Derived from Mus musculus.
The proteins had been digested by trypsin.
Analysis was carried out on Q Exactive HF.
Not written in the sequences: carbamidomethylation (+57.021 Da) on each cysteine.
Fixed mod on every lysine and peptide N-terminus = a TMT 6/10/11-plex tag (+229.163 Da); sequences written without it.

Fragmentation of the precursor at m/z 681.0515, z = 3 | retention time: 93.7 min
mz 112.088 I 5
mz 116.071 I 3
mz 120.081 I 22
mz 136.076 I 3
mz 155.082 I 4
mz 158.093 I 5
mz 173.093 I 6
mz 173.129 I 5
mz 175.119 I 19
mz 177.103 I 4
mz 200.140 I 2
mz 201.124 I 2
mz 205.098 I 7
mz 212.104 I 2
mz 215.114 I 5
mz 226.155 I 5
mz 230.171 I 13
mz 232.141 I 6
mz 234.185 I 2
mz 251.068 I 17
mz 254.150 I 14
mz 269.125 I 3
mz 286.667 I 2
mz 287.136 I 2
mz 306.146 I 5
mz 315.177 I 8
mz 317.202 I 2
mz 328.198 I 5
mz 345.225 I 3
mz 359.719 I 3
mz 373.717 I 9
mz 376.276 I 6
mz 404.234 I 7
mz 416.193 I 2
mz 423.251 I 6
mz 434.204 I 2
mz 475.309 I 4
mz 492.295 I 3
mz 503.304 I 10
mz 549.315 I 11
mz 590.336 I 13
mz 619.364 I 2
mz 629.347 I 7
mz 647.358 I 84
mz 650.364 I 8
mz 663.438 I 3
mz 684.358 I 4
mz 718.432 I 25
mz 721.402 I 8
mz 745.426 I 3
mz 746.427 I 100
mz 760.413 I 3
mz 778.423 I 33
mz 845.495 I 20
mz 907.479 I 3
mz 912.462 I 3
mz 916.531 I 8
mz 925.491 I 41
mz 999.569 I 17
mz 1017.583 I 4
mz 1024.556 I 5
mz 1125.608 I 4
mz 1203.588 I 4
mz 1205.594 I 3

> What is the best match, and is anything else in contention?
- SSVSGVVATVFGATGFLGR (high, 99%)

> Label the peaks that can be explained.
746.43 [b6]; 647.36 [b5]; 925.49 [y9]; 778.42 [y8]; 718.43 [a6]; 120.08 [immonium F]; 845.50 [b7]; 175.12 [y1]; 999.57 [b9-H2O]; 590.34 [b4]; 230.17 [intact tag]; 549.32 [y5]; 503.30 [b3]; 650.36 [y6]; 721.40 [y7]; 916.53 [b8]; 404.23 [b2]; 205.10 [int FG]; 629.35 [b5-H2O]; 173.09 [int AT]; 232.14 [y2]; 1024.56 [y10]; 328.20 [y3-NH3]; 173.13 [int TV-CO]; 158.09 [y1-NH3]; 306.15 [int TGF]; 112.09 [immonium R-NH3]; 215.11 [y2-NH3]; 155.08 [int AT-H2O]; 1125.61 [y11]; 475.31 [a3]; 1017.58 [b9]; 177.10 [int FG-CO]; 345.23 [y3]; 907.48 [y9-H2O]; 492.30 [y4]; 760.41 [y8-H2O]; 619.36 [a5]; 317.20 [b1]; 287.14 [int GATG]; 201.12 [int TV]

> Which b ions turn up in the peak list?
b1, b2, b3, b4, b5, b6, b7, b8 and b9.

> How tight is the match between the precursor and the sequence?
The deviation from the calculated m/z of 681.0475 is +5.9 ppm.

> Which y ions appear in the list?
y1, y2, y3, y4, y5, y6, y7, y8, y9, y10 and y11.

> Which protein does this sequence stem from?
NADH dehydrogenase [ubiquinone] 1 alpha subcomplex subunit 9, mitochondrial (Ndufa9, Q9DC69), residues 49 to 67.